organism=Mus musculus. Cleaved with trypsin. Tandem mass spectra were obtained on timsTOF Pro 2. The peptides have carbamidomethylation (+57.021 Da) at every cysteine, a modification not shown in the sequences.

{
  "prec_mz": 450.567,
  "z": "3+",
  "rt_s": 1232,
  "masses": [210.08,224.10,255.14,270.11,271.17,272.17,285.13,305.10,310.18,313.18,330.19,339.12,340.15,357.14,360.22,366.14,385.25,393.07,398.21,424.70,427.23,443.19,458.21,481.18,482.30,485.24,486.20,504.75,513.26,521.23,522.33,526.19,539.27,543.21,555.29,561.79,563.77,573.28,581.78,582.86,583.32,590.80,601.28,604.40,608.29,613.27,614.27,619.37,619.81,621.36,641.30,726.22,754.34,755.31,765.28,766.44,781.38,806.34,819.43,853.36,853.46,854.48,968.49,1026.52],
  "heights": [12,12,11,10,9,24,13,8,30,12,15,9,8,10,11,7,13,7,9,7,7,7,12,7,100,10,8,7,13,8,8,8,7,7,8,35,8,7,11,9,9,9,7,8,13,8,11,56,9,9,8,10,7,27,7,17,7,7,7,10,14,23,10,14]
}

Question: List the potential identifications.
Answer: LGGPGDSFHPLPR
Estimated confidence: 0.99
Alternative assignments: -

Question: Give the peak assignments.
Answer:
255.14  y2-NH3+
272.17  y2+
285.13  internal FH
310.18  y5++
357.14  internal PGDS
385.25  y3+
427.23  y7++
482.30  y4+
513.26  y9++
561.79  y10++
581.78  y11-NH3++
619.37  y5+
766.44  y6+
853.46  y7+
968.49  y8+